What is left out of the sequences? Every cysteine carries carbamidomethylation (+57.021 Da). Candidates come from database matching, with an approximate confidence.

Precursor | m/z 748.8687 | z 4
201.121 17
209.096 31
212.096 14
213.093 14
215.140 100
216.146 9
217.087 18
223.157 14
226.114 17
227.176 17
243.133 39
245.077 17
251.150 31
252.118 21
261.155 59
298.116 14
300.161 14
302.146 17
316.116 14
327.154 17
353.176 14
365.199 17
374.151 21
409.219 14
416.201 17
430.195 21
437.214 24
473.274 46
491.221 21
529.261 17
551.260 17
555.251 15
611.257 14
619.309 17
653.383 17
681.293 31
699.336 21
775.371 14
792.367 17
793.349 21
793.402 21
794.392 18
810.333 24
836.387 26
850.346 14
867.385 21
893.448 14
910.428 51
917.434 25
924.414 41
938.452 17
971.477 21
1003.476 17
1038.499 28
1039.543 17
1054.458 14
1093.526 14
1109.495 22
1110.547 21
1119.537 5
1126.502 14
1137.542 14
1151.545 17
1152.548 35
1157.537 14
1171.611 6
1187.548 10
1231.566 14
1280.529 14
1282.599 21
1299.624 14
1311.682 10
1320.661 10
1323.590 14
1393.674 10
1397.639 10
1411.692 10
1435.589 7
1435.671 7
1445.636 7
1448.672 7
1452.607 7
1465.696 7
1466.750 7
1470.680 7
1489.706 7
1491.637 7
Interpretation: LEADLHNMQGLVEDFKNKYEDEINK
ID confidence: strong
PTMs: none | Precursor mass error: +5.8 ppm | Explained intensity: 33% | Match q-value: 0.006 | Precursor neutral mass: 2991.446 Da | Order not shown by the fragments: L1-E2, A3-D4, L5-H6, N7-M8, Q9-G10, L11-V12, E13-K16, Y19-E20, D21-I23, N24-K25
Assigned peaks: 261.155 (y2); 910.428 (y7); 1038.499 (y8); 1152.548 (y9); 836.387 (y13 2+); 1157.537 (y19 2+); 1282.599 (y21 2+); 917.434 (y23 3+); 243.133 (b2); 924.414 (b8); 1109.495 (b10); 555.251 (b10 2+); 792.367 (b20 3+); 775.371 (b7-H2O); 215.140 (a2); 437.214 (internal ADLH); 216.146 (a2 13C)

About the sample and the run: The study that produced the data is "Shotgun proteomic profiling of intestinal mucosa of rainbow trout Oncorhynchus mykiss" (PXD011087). Species sampled: Oncorhynchus mykiss. Sample conditions: material: posterior intestinal mucosa; treatment: Yersinia ruckeri biotype 2 (A7959-11) bath exposure; time: 3 days post exposure; extract: FASP tryptic digest. Enzymatic digestion was performed using trypsin. Measurements were performed with TripleTOF 5600 as the instrument.